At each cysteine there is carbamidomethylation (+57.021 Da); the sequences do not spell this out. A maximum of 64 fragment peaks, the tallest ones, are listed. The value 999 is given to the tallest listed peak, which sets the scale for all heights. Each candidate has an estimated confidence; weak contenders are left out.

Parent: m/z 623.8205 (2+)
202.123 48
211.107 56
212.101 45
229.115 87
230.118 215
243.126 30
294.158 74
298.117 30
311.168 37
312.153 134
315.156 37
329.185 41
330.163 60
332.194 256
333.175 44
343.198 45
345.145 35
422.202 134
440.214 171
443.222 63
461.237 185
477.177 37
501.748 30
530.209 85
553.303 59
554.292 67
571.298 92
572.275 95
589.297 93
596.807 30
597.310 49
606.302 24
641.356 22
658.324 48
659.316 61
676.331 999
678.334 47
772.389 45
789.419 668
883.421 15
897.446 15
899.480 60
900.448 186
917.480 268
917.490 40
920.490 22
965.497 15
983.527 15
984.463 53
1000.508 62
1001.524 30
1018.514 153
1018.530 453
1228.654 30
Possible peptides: {"EVTQLSQEGQK": 0.99}
PTMs: none; Explained intensity: 68%; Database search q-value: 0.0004; Neutral mass: 1245.626 Da; Residues whose order the peaks leave open: E1-V2, G9-K11
Annotation:
332.194: y3
461.237: y4
589.297: y5
676.331: y6
789.419: y7
917.480: y8
1018.514: y9
229.115: b2
330.163: b3
571.298: b5
443.222: y4-H2O
572.275: y5-NH3
658.324: y6-H2O
772.389: y7-NH3
900.448: y8-NH3
1000.508: y9-H2O
211.107: b2-H2O
312.153: b3-H2O
440.214: b4-H2O
553.303: b5-H2O
554.292: b5-NH3
897.446: b8-H2O
329.185: internal VTQ
343.198: internal TQL

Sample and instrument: The sample analysed here came from Xenopus laevis. Recorded for this sample: material: chromatin immunoprecipitate from sperm nuclei replicated in egg extract; extract: formaldehyde cross-linked chromatin immunoprecipitation, in-gel tryptic digest. Cleavage enzyme: trypsin. These spectra were measured on TripleTOF 4600.